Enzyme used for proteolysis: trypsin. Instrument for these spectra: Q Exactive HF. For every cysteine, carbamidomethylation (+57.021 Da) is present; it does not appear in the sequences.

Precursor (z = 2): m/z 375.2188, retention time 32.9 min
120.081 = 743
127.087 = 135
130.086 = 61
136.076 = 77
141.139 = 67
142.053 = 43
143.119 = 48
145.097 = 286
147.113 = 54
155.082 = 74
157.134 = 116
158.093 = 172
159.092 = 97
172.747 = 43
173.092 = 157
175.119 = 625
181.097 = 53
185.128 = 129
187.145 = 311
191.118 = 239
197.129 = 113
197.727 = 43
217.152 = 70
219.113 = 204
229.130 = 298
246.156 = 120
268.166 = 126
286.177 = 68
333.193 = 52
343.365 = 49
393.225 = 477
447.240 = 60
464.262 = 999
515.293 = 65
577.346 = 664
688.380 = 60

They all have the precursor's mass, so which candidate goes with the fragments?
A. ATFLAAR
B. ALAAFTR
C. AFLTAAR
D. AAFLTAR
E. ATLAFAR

E, i.e. ATLAFAR. b and y ions with a match: 4 for A, 2 for B, 3 for C, 2 for D and 7 for E.

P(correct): 99%
Peak labels:
* 175.119 = y1
* 246.156 = y2
* 393.225 = y3
* 464.262 = y4
* 577.346 = y5
* 173.092 = b2
* 286.177 = b3
* 158.093 = y1-NH3
* 229.130 = y2-NH3
* 447.240 = y4-NH3
* 155.082 = b2-H2O
* 268.166 = b3-H2O
* 145.097 = a2
* 157.134 = internal LA-CO
* 185.128 = internal LA
* 191.118 = internal AF-CO
* 219.113 = internal AF
* 120.081 = F immonium